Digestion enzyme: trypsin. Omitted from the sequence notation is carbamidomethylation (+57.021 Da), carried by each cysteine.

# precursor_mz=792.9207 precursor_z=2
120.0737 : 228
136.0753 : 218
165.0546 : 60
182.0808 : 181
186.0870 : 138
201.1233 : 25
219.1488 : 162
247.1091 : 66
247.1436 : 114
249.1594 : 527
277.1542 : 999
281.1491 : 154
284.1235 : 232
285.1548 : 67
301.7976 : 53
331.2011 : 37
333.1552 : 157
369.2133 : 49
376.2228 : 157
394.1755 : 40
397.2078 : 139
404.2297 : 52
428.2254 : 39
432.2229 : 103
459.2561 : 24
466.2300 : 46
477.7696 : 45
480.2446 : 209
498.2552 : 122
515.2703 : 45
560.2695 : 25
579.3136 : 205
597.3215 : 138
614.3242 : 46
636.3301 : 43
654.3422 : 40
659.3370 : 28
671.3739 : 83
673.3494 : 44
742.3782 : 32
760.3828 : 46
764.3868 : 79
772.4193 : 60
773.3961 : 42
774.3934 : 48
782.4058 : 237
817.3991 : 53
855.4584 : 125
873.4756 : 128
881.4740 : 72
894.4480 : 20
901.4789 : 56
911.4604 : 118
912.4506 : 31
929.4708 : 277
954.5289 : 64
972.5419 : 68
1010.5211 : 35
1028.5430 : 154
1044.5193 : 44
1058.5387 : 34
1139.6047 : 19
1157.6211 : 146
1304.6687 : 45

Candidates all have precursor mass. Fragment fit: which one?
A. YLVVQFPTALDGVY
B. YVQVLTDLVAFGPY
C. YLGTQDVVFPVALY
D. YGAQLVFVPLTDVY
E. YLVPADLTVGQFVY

Select E (YLVPADLTVGQFVY). In terms of matched b and y ions, the counts are 5 for A, 1 for B, 2 for C, 3 for D and 11 for E.

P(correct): 99%
Peak identities: 136.0753 (imm Y); 182.0808 (y1); 186.0870 (int. GQ); 201.1233 (int. TV); 219.1488 (int. FV-CO); 247.1436 (int. FV); 249.1594 (a2); 277.1542 (b2); 281.1491 (y2); 284.1235 (int. PAD); 285.1548 (int. VGQ); 333.1552 (int. GQF); 376.2228 (b3); 397.2078 (int. PADL); 428.2254 (y3); 432.2229 (int. VGQF); 498.2552 (int. PADLT); 597.3215 (int. PADLTV); 659.3370 (b6); 772.4193 (b7); 855.4584 (b8-H2O); 873.4756 (b8); 954.5289 (b9-H2O); 972.5419 (b9); 1139.6047 (b11-H2O); 1157.6211 (b11); 1304.6687 (b12)